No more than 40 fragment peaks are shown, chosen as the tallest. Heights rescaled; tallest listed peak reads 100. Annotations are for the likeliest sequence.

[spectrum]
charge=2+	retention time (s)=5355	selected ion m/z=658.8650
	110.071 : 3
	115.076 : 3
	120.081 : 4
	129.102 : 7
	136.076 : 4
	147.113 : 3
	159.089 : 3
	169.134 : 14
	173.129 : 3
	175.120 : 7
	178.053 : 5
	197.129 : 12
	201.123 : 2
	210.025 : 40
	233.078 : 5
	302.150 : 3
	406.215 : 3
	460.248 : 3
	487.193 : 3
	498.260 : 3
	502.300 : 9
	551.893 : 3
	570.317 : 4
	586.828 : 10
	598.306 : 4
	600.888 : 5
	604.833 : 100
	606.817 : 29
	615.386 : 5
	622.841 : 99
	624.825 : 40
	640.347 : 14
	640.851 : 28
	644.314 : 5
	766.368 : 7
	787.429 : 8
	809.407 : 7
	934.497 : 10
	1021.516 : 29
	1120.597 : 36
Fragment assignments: y1+ = 147.113, y5+ = 502.300, y6+ = 615.386, y8+ = 787.429, y9+ = 934.497, y10+ = 1021.516, y11+ = 1120.597, b2+ = 197.129, y1-H2O+ = 129.102, y2-NH3+ = 201.123, a2+ = 169.134, Imm-F = 120.081
Candidates, best first:
1. PVVSFGDIGK(+27.99)AAK	strong, 90%
Modified residues: formylation on K10
Elemental formula: C60H97N15O18
Calculated monoisotopic mass: 1315.7136 Da
Error: +1.4 ppm
Bond coverage: 7 of 12
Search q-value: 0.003
Organism: Chlamydomonas reinhardtii
Order not shown by the fragments: P1-V2, G6-D7, G9-A12

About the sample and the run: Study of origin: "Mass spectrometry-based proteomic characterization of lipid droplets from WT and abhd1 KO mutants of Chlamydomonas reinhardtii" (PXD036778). The sample derives from Chlamydomonas reinhardtii. Experimental condition: material: isolated lipid droplets; treatment: nitrogen starvation; genotype: wild type. Protein cleavage by trypsin. Measured on Q Exactive HF.